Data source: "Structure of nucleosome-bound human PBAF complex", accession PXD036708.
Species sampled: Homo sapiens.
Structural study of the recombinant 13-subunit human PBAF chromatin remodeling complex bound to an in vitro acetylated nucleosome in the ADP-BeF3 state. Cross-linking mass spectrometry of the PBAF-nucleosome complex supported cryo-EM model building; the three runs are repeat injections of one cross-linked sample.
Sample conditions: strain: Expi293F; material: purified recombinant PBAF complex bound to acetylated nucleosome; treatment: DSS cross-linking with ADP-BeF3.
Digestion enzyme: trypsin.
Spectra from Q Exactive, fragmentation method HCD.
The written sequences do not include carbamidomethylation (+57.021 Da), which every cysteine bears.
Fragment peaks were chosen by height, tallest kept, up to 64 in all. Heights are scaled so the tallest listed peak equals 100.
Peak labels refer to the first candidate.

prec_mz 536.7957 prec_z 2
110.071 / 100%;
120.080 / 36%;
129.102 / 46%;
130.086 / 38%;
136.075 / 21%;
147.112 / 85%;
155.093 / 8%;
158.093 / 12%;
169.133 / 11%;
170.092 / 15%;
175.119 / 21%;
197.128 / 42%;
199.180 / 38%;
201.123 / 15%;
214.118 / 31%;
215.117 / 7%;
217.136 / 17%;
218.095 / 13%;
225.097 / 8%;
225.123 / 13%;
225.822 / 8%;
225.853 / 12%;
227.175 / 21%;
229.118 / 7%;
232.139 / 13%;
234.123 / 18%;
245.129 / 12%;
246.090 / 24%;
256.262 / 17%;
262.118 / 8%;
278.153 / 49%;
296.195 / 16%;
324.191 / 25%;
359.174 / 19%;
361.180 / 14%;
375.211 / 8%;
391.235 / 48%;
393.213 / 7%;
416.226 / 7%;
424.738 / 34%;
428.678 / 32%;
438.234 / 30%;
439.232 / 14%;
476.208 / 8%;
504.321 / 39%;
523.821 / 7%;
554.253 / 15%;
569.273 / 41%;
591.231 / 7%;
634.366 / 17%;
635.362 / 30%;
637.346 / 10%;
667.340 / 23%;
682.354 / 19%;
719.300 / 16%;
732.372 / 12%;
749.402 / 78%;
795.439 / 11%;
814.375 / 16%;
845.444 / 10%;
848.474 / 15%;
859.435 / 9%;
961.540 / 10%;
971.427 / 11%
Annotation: 129.102 = y1-H2O, 130.086 = y1-NH3, 147.112 = y1, 197.128 = a2, 199.180 = internal IL-CO, 214.118 = internal VN, 217.136 = internal MI-CO, 218.095 = internal NM-CO, 225.123 = b2, 227.175 = internal IL, 245.129 = internal MI, 246.090 = internal NM, 278.153 = y2, 296.195 = a3, 324.191 = b3, 359.174 = internal NMI, 391.235 = y3, 416.226 = y7-NH3²⁺, 424.738 = y7²⁺, 438.234 = b4, 504.321 = y4, 569.273 = b5, 635.362 = y5, 682.354 = b6, 732.372 = y6-NH3, 749.402 = y6, 795.439 = b7, 848.474 = y7
Candidate peptides:
  [-18.0106]-ELVNMILMK (confidence 0.75)
  another sequence or form (confidence 0.25)